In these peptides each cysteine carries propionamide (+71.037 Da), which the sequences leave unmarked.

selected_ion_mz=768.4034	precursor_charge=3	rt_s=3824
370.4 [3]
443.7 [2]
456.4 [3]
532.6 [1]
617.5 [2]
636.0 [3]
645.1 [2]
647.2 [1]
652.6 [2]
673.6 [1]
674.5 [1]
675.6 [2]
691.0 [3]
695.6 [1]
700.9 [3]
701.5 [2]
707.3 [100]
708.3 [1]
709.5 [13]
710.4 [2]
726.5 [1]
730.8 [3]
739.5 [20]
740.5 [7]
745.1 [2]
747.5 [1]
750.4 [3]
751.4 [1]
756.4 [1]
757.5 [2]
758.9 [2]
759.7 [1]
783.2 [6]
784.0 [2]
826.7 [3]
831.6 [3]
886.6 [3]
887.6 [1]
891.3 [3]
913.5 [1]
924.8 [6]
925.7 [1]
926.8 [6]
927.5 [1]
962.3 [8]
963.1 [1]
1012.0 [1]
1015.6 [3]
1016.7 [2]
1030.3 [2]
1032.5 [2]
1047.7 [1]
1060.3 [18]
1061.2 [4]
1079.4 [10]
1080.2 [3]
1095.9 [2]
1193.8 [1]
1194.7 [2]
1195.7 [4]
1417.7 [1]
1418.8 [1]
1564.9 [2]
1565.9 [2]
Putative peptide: IAPVAAEYDKTEEFPWPIVK - near certain
Modified residues: none
Chemical formula: C110H163N23O31
Calculated monoisotopic mass: 2302.1885 Da
Error: -0.1 ppm
Matched intensity: 74%
Backbone bonds with an ion: 12 of 19
Fragment ions: y4 456.4 | y6 739.5 | y6++ 370.4 | y7 886.6 | y8 1015.6 | y13++ 826.7 | y14++ 891.3 | y15++ 926.8 | y16++ 962.3 | y18++ 1060.3 | y18+++ 707.3 | y19+++ 730.8 | b12++ 645.1 | b13++ 709.5 | b14++ 783.2 | b15++ 831.6 | b16++ 924.8 | b19++ 1079.4 | y6 iso1 740.5 | y7 iso1 887.6 | y8 iso1 1016.7

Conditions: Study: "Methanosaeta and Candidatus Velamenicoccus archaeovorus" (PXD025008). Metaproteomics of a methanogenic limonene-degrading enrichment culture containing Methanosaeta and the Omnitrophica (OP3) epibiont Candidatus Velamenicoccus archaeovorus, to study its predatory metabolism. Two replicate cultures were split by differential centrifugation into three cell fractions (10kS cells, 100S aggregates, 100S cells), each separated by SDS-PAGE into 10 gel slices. Experimental condition: run type: fraction series; organism: Methanosaeta and Candidatus Velamenicoccus archaeovorus (enrichment culture); material: cells; medium: methanogenic medium with limonene as carbon source; extract: 10 000 S pellet (10kS cells); fraction: gel slice 02. Digestion protease: trypsin. Data were collected with CID fragmentation on LTQ Orbitrap Velos. Fragment masses are of low resolution, good to about 0.5 m/z.